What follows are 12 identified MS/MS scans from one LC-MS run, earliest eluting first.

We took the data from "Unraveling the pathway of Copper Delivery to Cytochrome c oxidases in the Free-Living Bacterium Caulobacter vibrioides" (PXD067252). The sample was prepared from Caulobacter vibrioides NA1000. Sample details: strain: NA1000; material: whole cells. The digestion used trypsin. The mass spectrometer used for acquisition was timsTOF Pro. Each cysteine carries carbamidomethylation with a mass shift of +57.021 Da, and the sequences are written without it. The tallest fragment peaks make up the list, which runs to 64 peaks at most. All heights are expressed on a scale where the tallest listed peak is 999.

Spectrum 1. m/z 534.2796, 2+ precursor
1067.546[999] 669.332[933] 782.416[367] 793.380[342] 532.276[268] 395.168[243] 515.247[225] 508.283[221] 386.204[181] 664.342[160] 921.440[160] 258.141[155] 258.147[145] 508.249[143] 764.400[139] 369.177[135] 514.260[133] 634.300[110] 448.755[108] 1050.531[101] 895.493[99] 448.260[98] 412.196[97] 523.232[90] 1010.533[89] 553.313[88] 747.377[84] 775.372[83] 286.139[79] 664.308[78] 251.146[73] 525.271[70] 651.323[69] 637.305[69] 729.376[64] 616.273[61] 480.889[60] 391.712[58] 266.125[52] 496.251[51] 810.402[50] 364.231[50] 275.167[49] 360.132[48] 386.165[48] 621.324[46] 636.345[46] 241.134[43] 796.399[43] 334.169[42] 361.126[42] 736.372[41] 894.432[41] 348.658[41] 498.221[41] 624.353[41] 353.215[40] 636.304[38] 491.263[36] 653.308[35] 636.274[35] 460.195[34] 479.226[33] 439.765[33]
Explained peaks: 258.147 [a3], 266.125 [internal-HQ], 275.167 [y2], 286.139 [b3], 386.165 [internal-QEQ], 386.204 [y3-H2O], 391.712 [y6^2], 395.168 [internal-HQE], 448.260 [y7^2], 508.249 [internal-LHQE], 514.260 [y4-H2O], 515.247 [y4-NH3], 525.271 [p-H2O^2], 532.276 [y4], 636.345 [a6], 651.323 [y5-H2O], 664.342 [b6], 669.332 [y5], 764.400 [y6-H2O], 775.372 [b7-H2O], 782.416 [y6], 793.380 [b7], 895.493 [y7], 921.440 [b8], 1010.533 [y8], 1067.546 [p]
Rank 1: GDLLHQEQK
Certainty: 0.99
Close rivals: none found
Molecular formula: C45H74N14O16

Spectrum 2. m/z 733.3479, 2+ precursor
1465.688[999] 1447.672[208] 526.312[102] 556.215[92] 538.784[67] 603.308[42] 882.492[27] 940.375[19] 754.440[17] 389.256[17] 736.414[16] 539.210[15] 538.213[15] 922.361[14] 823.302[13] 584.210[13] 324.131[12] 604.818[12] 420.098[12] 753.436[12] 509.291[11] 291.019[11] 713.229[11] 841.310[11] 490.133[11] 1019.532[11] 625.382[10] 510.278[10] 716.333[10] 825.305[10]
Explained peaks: 324.131 [internal-EGH], 389.256 [y3], 509.291 [y4-NH3], 510.278 [y8^2], 526.312 [y4], 538.784 [y9^2], 584.210 [b5], 603.308 [y10^2], 625.382 [y5], 736.414 [y6-NH3], 753.436 [y6], 823.302 [b7-H2O], 841.310 [b7], 882.492 [y7], 922.361 [b8-H2O], 940.375 [b8], 1019.532 [y8], 1465.688 [p]
Rank 1: EMEGHEQVHLTR
Certainty: 0.99
Close rivals: none found
Molecular formula: C60H96N20O21S

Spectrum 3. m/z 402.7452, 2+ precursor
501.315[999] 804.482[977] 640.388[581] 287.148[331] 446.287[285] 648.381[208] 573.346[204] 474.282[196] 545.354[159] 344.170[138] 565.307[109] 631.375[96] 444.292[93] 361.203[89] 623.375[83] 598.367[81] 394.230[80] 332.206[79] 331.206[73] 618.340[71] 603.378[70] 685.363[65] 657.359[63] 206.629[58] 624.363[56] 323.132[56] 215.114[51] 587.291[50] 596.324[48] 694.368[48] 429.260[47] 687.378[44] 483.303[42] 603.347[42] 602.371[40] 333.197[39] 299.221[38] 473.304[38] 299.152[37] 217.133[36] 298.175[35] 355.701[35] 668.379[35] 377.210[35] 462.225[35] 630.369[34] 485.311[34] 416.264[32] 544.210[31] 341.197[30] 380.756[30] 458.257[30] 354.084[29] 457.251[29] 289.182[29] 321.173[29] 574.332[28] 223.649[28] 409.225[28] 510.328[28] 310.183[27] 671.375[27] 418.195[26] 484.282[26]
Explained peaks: 215.114 [y2-NH3], 287.148 [b2-NH3], 331.206 [y3], 333.197 [a3], 344.170 [b3-NH3], 361.203 [b3], 394.230 [p-NH3^2], 444.292 [y4], 446.287 [a4], 457.251 [b4-NH3], 474.282 [b4], 484.282 [y5-NH3], 501.315 [y5], 545.354 [a5], 573.346 [b5], 630.369 [b6], 640.388 [y6-NH3], 804.482 [p]
Rank 1: FRGIVGR
Certainty: 0.99
Close rivals: none found
Molecular formula: C36H61N13O8

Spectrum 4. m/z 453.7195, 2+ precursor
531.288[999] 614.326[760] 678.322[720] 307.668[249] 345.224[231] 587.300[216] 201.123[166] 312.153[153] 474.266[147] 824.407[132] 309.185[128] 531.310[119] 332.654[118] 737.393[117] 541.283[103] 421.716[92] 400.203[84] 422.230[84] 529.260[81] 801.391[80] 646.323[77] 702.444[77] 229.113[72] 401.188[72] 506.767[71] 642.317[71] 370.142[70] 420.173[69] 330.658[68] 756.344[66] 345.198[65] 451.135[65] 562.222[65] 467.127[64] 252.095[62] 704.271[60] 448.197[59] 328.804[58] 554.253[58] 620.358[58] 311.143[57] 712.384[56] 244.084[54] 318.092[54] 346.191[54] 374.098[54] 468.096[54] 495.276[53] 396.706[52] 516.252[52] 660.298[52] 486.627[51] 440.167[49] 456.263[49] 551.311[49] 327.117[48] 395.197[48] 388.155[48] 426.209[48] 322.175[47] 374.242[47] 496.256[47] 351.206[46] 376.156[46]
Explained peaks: 201.123 [a2], 312.153 [b3-CH4SO], 330.658 [y6-H2O^2], 345.224 [y3], 376.156 [b3], 456.263 [y4-H2O], 474.266 [y4], 531.288 [y5], 562.222 [b5], 614.326 [y6-CH4SO], 678.322 [y6]
Rank 1: DLM[Oxidation]GEGIR
Certainty: 0.95
Close rivals: none found
Molecular formula: C36H63N11O14S

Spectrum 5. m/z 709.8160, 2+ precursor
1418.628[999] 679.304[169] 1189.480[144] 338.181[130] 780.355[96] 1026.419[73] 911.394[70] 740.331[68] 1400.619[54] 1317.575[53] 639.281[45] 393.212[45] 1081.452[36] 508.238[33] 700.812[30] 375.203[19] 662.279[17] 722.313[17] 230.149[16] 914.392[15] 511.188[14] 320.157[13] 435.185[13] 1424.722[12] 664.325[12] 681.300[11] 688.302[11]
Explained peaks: 230.149 [b2], 338.181 [y2], 375.203 [b3-H2O], 393.212 [b3], 508.238 [b4], 511.188 [internal-YDMT], 639.281 [b5], 662.279 [y5-NH3], 679.304 [y5], 700.812 [p-H2O^2], 722.313 [b6-H2O], 740.331 [b6], 780.355 [y6], 911.394 [y7], 1026.419 [y8], 1081.452 [b9], 1189.480 [y9], 1317.575 [y10], 1418.628 [p]
Rank 1: TKYDMTPEDYR
Certainty: 0.99
Close rivals: none found
Molecular formula: C61H91N15O22S

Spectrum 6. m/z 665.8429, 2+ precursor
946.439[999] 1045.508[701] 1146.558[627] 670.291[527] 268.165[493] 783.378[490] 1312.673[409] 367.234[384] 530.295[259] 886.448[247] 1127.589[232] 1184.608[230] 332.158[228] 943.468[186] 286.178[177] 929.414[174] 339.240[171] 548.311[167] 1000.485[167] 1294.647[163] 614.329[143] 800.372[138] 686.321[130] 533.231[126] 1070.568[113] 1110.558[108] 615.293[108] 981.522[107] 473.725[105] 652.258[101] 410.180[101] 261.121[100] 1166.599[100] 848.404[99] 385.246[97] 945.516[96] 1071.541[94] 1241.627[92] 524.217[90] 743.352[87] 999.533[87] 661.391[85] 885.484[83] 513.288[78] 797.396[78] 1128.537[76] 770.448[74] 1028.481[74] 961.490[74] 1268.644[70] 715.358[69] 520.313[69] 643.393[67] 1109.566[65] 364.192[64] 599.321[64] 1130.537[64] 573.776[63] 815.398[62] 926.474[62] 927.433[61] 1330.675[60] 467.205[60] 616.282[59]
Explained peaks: 261.121 [y3], 268.165 [b3-H2O], 286.178 [b3], 332.158 [y4], 367.234 [b4-H2O], 385.246 [b4], 410.180 [internal-HSNA], 473.725 [y9^2], 513.288 [internal-VYIH], 520.313 [a5], 530.295 [b5-H2O], 533.231 [y6], 548.311 [b5], 573.776 [y11^2], 661.391 [b6], 670.291 [y7], 783.378 [y8], 885.484 [b8], 929.414 [y9-NH3], 946.439 [y9], 981.522 [b9-H2O], 999.533 [b9], 1028.481 [y10-NH3], 1045.508 [y10], 1070.568 [b10], 1109.566 [b11-H2O], 1110.558 [b11-NH3], 1127.589 [b11], 1128.537 [y11-H2O], 1146.558 [y11], 1166.599 [b12-H2O], 1184.608 [b12], 1241.627 [y12-H2O], 1330.675 [p]
Rank 1: ALTVYIHSNAGGQ
Certainty: 0.99
Close rivals: none found
Molecular formula: C58H91N17O19

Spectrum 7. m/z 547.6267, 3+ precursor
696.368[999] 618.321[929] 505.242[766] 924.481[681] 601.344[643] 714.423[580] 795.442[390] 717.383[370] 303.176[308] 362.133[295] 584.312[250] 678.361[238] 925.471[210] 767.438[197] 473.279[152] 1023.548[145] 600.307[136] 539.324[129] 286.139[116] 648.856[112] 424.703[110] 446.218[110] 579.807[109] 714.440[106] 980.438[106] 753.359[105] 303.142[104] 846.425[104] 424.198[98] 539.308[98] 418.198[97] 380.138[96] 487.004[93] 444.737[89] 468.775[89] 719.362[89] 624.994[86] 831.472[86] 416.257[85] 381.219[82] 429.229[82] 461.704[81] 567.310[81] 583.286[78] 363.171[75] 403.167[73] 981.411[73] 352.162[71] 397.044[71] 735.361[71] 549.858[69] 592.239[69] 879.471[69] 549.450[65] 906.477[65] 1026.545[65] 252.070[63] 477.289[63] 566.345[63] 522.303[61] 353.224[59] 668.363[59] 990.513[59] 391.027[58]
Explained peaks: 303.176 [y2], 381.219 [b3-H2O], 418.198 [y3], 505.242 [y4], 600.307 [y5-H2O], 618.321 [y5], 678.361 [b6-H2O], 696.368 [b6], 717.383 [y6], 767.438 [a7], 795.442 [b7], 846.425 [y7], 906.477 [b8-H2O], 924.481 [b8], 1023.548 [b9]
Rank 1: ELRPAEVEVISDQR
Certainty: 0.99
Close rivals: none found
Molecular formula: C69H117N21O25

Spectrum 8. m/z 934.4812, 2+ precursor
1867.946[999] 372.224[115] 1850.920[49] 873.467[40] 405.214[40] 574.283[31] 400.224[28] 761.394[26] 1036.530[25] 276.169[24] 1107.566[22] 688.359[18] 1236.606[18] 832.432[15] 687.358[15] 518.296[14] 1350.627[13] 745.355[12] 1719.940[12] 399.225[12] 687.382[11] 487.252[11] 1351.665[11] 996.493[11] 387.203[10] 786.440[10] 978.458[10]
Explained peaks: 276.169 [b2], 372.224 [y3], 387.203 [b3-H2O], 405.214 [b3], 487.252 [y4], 518.296 [b4], 574.283 [y5], 687.358 [y6], 761.394 [b6], 786.440 [y7], 832.432 [b7], 873.467 [y8], 978.458 [b8-NH3], 1036.530 [y9], 1107.566 [y10], 1236.606 [y11], 1867.946 [p]
Rank 1: FKEINEAYSVLSDPQK
Certainty: 0.99
Close rivals: none found
Molecular formula: C84H130N20O28

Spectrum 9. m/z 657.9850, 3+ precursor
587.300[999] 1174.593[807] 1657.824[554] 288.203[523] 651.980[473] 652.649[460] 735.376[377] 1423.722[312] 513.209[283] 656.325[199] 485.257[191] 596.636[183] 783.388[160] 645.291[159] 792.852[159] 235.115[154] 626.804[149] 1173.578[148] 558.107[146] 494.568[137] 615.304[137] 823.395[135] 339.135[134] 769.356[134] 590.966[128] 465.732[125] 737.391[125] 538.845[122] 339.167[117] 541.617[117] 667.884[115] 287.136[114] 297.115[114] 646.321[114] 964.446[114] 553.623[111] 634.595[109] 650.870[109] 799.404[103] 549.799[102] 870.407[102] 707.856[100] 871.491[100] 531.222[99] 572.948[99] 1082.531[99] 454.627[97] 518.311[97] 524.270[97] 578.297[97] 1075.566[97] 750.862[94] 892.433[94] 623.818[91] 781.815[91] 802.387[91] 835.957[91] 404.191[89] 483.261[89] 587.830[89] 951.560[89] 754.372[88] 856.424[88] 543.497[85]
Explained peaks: 287.136 [a3], 288.203 [y2], 531.222 [b5-H2O], 645.291 [b6-NH3], 651.980 [p-H2O^3], 735.376 [y6], 1173.578 [y10], 1423.722 [y12], 1657.824 [y14]
Rank 1: EGQSFIHPFGHFGQDLR
Certainty: 0.90
Close rivals: none found
Molecular formula: C90H126N26O25

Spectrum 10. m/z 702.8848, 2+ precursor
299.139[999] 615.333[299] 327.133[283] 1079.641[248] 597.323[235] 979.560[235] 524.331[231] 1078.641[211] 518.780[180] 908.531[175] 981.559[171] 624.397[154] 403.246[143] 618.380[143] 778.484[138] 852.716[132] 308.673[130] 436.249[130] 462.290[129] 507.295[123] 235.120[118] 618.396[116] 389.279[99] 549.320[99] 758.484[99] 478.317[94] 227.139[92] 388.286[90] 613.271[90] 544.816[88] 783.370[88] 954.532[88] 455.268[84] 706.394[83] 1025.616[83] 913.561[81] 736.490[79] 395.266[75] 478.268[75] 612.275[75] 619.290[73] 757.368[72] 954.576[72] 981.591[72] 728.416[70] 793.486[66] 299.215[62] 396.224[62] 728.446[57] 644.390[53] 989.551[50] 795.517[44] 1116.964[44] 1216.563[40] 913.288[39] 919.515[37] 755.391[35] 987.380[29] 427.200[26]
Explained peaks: 299.139 [a2], 327.133 [b2], 507.295 [y4-NH3], 524.331 [y4], 612.275 [b5], 736.490 [y6], 908.531 [y8], 979.560 [y9], 1078.641 [y10], 1079.641 [y10 13C]
Rank 1: YYVADGLVHIVR
Certainty: 0.99
Close rivals: none found
Molecular formula: C66H101N17O17

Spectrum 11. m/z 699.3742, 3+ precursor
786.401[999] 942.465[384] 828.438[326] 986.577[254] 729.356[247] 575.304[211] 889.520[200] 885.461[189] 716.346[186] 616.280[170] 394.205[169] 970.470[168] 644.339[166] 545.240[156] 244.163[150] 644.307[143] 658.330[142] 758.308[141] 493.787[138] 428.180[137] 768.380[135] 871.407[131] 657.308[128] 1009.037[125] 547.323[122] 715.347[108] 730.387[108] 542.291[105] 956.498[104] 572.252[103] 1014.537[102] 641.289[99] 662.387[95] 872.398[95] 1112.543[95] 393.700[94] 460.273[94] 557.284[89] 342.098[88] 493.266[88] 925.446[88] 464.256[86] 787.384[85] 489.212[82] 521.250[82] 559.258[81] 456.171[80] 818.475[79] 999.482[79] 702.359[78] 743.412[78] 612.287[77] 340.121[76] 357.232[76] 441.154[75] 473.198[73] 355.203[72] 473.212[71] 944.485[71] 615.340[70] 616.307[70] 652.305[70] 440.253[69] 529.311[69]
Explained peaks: 393.700 [y7^2], 456.171 [internal-PNDE], 460.273 [y4], 545.240 [b5], 557.284 [y5-H2O], 575.304 [y5], 644.307 [b6], 715.347 [b7], 768.380 [y7-H2O], 786.401 [y7], 828.438 [b8], 885.461 [y8], 956.498 [y9]
Rank 1: VVACDVALVGVGAVPNDELAK
Certainty: 0.90
Close rivals: none found
Molecular formula: C91H154N24O30S

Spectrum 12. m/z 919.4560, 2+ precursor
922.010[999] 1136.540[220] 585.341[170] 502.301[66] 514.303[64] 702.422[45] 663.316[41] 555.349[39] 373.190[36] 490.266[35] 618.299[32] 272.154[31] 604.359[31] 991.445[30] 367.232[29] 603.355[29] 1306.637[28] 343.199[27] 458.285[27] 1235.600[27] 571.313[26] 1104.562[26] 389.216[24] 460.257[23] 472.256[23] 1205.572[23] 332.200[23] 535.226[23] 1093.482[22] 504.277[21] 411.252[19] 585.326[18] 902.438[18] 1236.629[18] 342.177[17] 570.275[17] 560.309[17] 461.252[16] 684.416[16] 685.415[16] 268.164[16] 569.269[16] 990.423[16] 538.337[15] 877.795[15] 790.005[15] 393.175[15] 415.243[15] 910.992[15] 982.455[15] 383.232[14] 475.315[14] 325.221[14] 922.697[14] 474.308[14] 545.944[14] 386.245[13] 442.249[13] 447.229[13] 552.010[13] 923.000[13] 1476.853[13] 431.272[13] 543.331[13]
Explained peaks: 389.216 [b3], 474.308 [a4], 502.301 [b4], 991.445 [y8], 1205.572 [y10]
Rank 1: FLQLMLTSVCEMTHK
Certainty: 0.90
Close rivals: none found
Molecular formula: C80H132N20O23S3